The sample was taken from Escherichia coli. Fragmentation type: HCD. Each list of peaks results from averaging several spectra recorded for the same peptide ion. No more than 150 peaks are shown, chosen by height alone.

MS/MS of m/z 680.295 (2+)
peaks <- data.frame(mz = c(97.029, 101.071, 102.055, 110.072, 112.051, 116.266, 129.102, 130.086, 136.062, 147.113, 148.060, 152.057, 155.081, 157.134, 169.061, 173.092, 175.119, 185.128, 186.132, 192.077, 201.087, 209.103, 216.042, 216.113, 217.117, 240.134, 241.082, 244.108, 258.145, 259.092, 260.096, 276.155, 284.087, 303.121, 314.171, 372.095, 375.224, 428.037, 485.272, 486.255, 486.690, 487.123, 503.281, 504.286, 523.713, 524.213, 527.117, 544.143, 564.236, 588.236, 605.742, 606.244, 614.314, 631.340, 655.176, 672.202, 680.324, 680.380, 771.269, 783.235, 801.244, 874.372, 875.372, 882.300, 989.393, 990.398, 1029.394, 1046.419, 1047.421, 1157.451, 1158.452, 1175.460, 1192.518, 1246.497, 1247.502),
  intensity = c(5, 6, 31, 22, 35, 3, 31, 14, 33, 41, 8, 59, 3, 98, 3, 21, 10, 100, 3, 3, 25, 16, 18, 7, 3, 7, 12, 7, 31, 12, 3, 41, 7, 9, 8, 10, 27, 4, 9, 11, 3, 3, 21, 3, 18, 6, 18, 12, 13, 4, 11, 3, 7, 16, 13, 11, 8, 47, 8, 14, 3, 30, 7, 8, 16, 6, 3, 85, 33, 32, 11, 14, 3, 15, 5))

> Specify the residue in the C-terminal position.
K, that is, lysine.

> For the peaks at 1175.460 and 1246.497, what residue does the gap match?
They sit 71.037 apart, and that matches alanine (A) (residue mass 71.037).

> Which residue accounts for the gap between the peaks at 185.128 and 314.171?
For a gap of 129.043, the match is glutamate (E), with residue mass 129.043.

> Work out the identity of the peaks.
mz,ion
147.11,y1 +K
276.16,y2 +E
375.22,y3 +V
503.28,y4 +Q
631.34,y5 +Q
874.37,y6 +Y[+79.9663]
989.39,y7 +D
1046.42,y8 +G
523.71,y8²⁺
1175.46,y9 +E
588.24,y9²⁺
1246.50,y10 +A
185.13,b2 +LA
314.17,b3 +E
129.10,y1-H2O
130.09,y1-NH3
258.15,y2-H2O
485.27,y4-H2O
486.26,y4-NH3
614.31,y5-NH3
486.69,y7-NH3²⁺
1029.39,y8-NH3
1157.45,y9-H2O
157.13,a2
173.09,int. AE-CO
201.09,int. AE
372.10,int. Y[+79.9663]Q
487.12,int. DY[+79.9663]Q
544.14,int. GDY[+79.9663]Q
101.07,immonium Q
102.06,immonium E
216.04,immonium Y(ph)
186.13,b2 isotope
504.29,y4 isotope
524.21,y8²⁺ isotope
875.37,y6 isotope
990.40,y7 isotope
1047.42,y8 isotope
1158.45,y9-H2O isotope
1247.50,y10 isotope

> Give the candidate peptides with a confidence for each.
* LAEGDY[+79.9663]QQVEK 0.99

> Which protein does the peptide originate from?
Protein HemY (hemY, P0ACB7), residues 95 to 105.

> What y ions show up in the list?
y1, y2, y3, y4, y5, y6, y7, y8, y9 and y10.

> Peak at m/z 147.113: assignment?
The ion y1 gives the peak at m/z 147.113; it corresponds to the last residue (K), charge 1+.